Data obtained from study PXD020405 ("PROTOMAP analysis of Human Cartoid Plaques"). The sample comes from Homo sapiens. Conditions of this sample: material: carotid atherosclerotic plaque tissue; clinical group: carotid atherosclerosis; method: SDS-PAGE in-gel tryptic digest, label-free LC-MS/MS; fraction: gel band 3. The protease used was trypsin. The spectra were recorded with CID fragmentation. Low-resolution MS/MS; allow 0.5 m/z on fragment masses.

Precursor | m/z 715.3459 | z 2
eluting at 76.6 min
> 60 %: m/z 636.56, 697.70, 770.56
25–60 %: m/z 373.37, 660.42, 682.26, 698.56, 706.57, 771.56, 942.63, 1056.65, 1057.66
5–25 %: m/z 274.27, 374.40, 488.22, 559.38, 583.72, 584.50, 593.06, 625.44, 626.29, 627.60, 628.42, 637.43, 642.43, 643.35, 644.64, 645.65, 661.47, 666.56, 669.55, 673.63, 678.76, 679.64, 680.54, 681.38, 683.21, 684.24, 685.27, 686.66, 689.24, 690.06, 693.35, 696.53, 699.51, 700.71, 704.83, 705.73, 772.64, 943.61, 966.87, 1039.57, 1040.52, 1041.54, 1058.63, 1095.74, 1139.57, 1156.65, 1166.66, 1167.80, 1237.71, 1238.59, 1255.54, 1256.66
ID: GTSQND(cam)PNWVVR
Estimated probability: 90%
Modified residues: carbamidomethylation on D6
Elemental formula: C60H92N20O21
Monoisotopic mass: 1428.6746 Da
Precursor error: +1.9 ppm
Explained intensity: 53%
From protein: Thrombospondin-1 (THBS1, P07996)
Position in protein: 969-980
Protein's organism: Homo sapiens
Neutral mass: 1428.677 Da
Matched peaks: 274.27 y2+, 373.37 y3+, 488.22 b5+, 559.38 y4+, 593.06 y9++, 636.56 y10++, 642.43 b6-H2O+, 660.42 b6+, 661.47 b6+ isotope, 673.63 y5+, 706.57 parent-H2O++, 770.56 y6+, 771.56 y6+ isotope, 942.63 y7+, 943.61 y7+ isotope, 1039.57 b9-H2O+ or y8-NH3+, 1040.52 b9-NH3+, 1041.54 b9-NH3+ isotope, 1056.65 y8+, 1057.66 b9+, 1058.63 b9+ isotope, 1139.57 b10-NH3+, 1156.65 b10+, 1166.66 y9-H2O+, 1167.80 y9-H2O+ isotope, 1237.71 b11-H2O+, 1238.59 b11-NH3+, 1255.54 b11+, 1256.66 b11+ isotope